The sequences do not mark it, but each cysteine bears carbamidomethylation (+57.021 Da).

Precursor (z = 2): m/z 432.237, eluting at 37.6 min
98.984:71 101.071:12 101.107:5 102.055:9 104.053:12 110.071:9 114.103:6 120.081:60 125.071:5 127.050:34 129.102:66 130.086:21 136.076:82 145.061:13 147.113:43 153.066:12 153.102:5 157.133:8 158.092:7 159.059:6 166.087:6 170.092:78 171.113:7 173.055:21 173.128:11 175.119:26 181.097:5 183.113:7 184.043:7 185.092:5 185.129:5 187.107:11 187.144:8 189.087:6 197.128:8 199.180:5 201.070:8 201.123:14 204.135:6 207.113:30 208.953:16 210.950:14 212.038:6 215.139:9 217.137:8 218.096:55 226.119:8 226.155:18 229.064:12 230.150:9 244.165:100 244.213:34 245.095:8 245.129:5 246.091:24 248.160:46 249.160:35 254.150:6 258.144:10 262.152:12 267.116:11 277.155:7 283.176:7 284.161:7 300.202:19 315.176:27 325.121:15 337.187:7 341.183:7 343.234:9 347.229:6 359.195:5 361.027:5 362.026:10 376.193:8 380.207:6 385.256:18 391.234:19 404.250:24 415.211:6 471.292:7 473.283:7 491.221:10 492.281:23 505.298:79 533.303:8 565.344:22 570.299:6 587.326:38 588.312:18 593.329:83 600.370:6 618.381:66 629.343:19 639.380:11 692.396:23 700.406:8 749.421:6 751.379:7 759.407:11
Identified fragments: 147.113 is y1 +K, 248.160 is y2 +T, 347.229 is y3 +V, 404.250 is y4 +G, 505.298 is y5 +T, 618.381 is y6 +I, 749.421 is y7 +M, 246.091 is b2 +NM, 129.102 is y1-H2O, 130.086 is y1-NH3, 230.150 is y2-H2O, 600.370 is y6-H2O, 229.064 is b2-NH3, 218.096 is a2, 258.144 is int(TGV), 359.195 is int(TGVT), 101.107 is imm K, 104.053 is imm M
Possible sequences:
  NMITGVTK (confidence 99%)
Mods: none
Molecular formula: C36H66N10O12S
Precursor neutral mass: 862.459 Da
Likely interfering peptide: GDVTTFPK/2 at m/z 432.73, with 173.055 is b2, 244.165 is y2, 391.234 is y3, 492.281 is y4, 593.329 is y5, 692.396 is y6

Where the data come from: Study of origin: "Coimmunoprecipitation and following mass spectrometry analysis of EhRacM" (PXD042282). The sample analysed here came from Entamoeba histolytica HM-1:IMSS. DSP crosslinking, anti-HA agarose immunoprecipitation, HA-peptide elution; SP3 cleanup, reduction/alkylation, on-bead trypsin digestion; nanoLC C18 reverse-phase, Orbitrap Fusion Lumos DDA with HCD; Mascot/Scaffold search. The sample: strain: HM-1:IMSS; material: trophozoites; genotype: empty vector (pEhEx-HA mock); treatment: DSP crosslinking; medium: BIS medium; extract: anti-HA co-immunoprecipitation eluate. The proteins had been digested by trypsin. The data come from Orbitrap Fusion Lumos.